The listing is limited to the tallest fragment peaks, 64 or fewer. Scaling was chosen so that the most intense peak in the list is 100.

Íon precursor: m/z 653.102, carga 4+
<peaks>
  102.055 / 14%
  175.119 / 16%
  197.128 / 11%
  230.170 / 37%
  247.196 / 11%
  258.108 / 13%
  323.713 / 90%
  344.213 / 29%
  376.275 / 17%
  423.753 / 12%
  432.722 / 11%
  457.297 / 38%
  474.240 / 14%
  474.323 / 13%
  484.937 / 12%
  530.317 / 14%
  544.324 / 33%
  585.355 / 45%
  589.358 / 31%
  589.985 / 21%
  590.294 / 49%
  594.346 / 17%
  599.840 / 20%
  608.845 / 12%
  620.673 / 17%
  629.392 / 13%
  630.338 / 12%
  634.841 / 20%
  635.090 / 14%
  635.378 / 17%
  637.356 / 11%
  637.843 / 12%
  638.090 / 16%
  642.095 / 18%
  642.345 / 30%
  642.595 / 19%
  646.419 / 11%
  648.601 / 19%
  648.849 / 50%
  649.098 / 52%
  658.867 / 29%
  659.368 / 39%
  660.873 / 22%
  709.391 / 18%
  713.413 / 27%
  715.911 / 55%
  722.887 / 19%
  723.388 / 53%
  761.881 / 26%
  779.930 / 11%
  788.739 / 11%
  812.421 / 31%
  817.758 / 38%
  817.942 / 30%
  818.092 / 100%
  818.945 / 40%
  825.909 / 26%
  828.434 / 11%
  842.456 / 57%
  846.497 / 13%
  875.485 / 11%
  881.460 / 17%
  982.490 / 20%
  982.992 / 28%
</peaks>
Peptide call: (tmt)-NLQQEISDLTEQIAEGGK(tmt)R and a sodium ion in place of a proton (+21.982 Da), position not fixed by the fragments, probability 90%
Interpreted peaks: Imm-E = 102.055, y1 = 175.119, cleaved tag = 230.170, int AEG = 258.108, y4^2+ = 323.713, b1 = 344.213, y6^2+ = 423.753, b2 = 457.297, y8^2+ = 544.324, b3 = 585.355, y14^3+ = 589.985, y9-18^2+ = 599.840, y9^2+ = 608.845, y4-17 = 629.392, y4 = 646.419, precursor-18^4+ = 648.601, precursor-17^4+ = 648.849, precursor-17^4+ isotope = 649.098, y10^2+ = 659.368, b4 = 713.413, y11^2+ = 715.911, b5 = 842.456, y6 = 846.497

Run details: Organism: Mus musculus. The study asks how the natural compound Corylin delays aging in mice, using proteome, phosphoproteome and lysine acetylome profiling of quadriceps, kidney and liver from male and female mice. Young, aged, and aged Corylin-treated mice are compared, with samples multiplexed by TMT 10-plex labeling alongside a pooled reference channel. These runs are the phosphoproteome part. Conditions of this sample: strain: C57BL/6J; material: quadriceps muscle; extract: TiO2 phosphopeptide enrichment (acetyl-lysine flow-through); sex: male; mixed groups: young, aged, aged + Corylin, pooled reference. The peptides come from proteins digested with trypsin. Spectra from Orbitrap Fusion Lumos.